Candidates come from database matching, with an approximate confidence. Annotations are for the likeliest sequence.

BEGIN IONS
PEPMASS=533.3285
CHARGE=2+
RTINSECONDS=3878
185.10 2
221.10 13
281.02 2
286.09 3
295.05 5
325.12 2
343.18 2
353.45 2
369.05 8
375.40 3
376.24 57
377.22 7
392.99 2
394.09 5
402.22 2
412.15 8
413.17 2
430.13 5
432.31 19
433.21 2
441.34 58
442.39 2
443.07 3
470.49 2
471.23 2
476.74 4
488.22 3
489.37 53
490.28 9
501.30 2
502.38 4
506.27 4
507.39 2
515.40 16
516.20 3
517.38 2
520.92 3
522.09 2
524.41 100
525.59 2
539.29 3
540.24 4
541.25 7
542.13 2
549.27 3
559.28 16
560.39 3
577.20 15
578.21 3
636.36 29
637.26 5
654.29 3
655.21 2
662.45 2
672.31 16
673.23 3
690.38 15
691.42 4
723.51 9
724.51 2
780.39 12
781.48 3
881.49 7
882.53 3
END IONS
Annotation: 376.24 = y1 +K[TMT6plex] | 489.37 = y2 +L | 636.36 = y3 +F | 723.51 = y4 +S | 780.39 = y5 +G | 881.49 = y6 +T | 441.34 = y6^2 | 185.10 = b2 +IA | 286.09 = b3 +T | 343.18 = b4 +G | 430.13 = b5 +S | 577.20 = b6 +F | 690.38 = b7 +L | 471.23 = y2-18 | 432.31 = y6-18^2 | 412.15 = b5-18 | 559.28 = b6-18 | 672.31 = b7-18 | 549.27 = a6 | 524.41 = parent-18^2 | 377.22 = y1 M+1 | 413.17 = b5-18 M+1 | 490.28 = y2 M+1 | 560.39 = b6-18 M+1 | 578.21 = b6 M+1 | 637.26 = y3 M+1 | 673.23 = b7-18 M+1 | 691.42 = b7 M+1 | 724.51 = y4 M+1 | 781.48 = y5 M+1 | 882.53 = y6 M+1
Match: IATGSFLK[TMT6plex]
Posterior probability: 99%
Elemental formula: C47[13C]4H85N10[15N]O13 | Error: -0.8 ppm | Explained intensity: 80% | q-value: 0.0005 | Protein match: Bifunctional phosphoribosylaminoimidazole carboxylase/phosphoribosylaminoimidazole succinocarboxamide synthetase (PAICS, P22234) | Position in protein: 103-110 | Neutral mass: 1064.642 Da | Residues the ladder does not order: I1-A2

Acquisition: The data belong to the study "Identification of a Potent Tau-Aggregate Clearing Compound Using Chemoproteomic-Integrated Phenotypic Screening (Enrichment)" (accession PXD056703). Sample source (organism): Homo sapiens. Conditions of this sample: strain: SH-SY5Y; material: cell lysate; extract: streptavidin enrichment of probe-labelled proteins. The peptides result from digestion with trypsin. Mass spectrometer Orbitrap Fusion Lumos, fragmentation CID. Expect fragment mass errors of up to 0.5 m/z.